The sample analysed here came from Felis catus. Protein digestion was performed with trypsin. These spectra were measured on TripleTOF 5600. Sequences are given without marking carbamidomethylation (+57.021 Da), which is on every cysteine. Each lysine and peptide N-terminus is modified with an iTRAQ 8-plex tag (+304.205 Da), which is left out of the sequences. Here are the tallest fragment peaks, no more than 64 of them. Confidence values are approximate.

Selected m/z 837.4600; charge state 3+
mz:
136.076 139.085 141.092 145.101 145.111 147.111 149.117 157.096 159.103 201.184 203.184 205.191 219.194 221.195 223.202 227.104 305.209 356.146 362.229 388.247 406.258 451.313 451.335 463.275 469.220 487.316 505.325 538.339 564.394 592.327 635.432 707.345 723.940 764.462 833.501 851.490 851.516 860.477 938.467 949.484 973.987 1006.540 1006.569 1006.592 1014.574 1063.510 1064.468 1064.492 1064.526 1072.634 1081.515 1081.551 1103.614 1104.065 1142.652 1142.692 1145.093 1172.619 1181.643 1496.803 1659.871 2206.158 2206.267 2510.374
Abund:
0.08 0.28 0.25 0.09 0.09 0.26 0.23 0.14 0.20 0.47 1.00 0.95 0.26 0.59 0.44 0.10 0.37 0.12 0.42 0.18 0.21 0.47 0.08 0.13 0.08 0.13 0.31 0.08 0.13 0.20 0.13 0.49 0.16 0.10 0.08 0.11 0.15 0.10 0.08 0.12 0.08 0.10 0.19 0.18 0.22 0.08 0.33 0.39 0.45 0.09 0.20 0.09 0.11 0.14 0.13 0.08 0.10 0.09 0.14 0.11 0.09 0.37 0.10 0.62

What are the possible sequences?
#1 GTEDELDKYSEALK, probability 99%

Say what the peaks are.
451.313 [y1+], 564.394 [y2+], 635.432 [y3+], 764.462 [y4+], 851.516 [y5+], 1014.574 [y6+], 723.940 [y7++], 362.229 [b1+], 463.275 [b2+], 592.327 [b3+], 707.345 [b4+], 949.484 [b6+], 1064.492 [b7+], 1496.803 [b8+], 1659.871 [b9+], 938.467 [b11++], 973.987 [b12++], 833.501 [y5-H2O+], 136.076 [imm Y], 305.209 [tag ion]

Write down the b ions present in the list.
b1, b2, b3, b4, b6, b7, b8, b9, b11 and b12.

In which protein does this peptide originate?
Tropomyosin 1 (TPM1, A0ABI7YWB5), residues 94 to 107 (not unique: other genes encoding it, 1).